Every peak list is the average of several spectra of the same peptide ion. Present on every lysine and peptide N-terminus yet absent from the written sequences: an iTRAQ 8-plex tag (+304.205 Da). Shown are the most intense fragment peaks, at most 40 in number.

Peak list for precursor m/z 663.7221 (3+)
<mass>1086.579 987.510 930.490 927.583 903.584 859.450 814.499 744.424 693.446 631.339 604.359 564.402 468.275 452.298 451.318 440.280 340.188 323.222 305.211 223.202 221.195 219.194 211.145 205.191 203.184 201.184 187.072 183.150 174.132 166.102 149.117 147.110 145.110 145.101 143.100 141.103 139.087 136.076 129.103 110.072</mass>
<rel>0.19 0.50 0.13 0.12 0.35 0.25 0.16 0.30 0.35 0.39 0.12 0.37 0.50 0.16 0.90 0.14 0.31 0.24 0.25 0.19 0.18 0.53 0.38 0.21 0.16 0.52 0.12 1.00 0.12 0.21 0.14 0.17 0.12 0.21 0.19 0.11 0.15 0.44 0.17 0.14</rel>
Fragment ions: y1 451.318 | y2 564.402 | y3 693.446 | y5 903.584 | y5²⁺ 452.298 | b1 468.275 | b2 631.339 | b3 744.424 | b4 859.450 | b5 930.490 | b6 987.510 | b7 1086.579 | a1 440.280 | int(PI-CO) 183.150 | int(N(deam)A) 187.072 | int(PI) 211.145 | int(PIE) 340.188 | immonium Y 136.076 | cleaved tag 305.211
Rank 1: YYLN(deam)AGVPIEIK
Confidence: near certain, 99%
PTMs: deamidation on N4 | Bond coverage: 10 of 11 | From protein: Universal stress protein E (uspE, P0AAC0)

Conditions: The specimen is from Escherichia coli. Method used for fragmentation: HCD.